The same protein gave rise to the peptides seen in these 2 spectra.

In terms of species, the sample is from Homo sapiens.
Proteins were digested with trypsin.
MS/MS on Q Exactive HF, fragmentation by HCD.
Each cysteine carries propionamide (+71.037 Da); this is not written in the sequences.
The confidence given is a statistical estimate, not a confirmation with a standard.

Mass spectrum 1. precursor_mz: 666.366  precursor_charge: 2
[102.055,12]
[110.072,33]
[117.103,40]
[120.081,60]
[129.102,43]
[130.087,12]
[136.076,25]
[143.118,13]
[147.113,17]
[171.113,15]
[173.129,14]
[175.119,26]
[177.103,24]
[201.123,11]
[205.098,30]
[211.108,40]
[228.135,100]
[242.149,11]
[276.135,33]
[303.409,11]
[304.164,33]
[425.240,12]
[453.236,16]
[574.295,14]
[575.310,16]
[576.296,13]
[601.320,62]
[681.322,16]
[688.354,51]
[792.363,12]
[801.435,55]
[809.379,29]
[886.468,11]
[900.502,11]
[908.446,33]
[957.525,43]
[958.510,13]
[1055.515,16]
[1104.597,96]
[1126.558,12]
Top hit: VQFGVLSPDELK - 99%
Fragment ions: b2 228.135 | y10 1104.597 | y5 601.320 | Imm-F 120.081 | y7 801.435 | y6 688.354 | y9 957.525 | y1-H2O 129.102 | b2-NH3 211.108 | internal-QF 276.135 | internal-FGV 304.164 | internal-FG 205.098 | internal-FG-CO 177.103 | y1 147.113 | b10-NH3 1055.515 | internal-LS-CO 173.129 | y1-NH3 130.087 | Imm-E 102.055 | internal-LS 201.123 | y8 900.502

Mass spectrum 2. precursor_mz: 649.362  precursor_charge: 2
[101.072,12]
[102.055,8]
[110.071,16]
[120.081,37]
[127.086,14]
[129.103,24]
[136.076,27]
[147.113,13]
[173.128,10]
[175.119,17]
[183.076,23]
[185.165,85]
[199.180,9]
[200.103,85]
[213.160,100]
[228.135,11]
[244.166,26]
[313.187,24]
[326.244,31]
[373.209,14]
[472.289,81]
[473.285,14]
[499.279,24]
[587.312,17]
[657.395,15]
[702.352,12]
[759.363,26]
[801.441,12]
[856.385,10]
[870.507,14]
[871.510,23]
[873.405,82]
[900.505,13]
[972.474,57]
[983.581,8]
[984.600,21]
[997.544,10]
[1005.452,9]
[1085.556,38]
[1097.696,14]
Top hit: LVIVNGDDPLSR - 99%
Fragment ions: b2 213.160 | a2 185.165 | y8 873.405 | y4 472.289 | y9 972.474 | y10 1085.556 | b3 326.244 | y7 759.363 | y5 587.312 | y1 175.119 | y8-NH3 856.385

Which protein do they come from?
DNA-directed RNA polymerase II subunit RPB1 (POLR2A, P24928).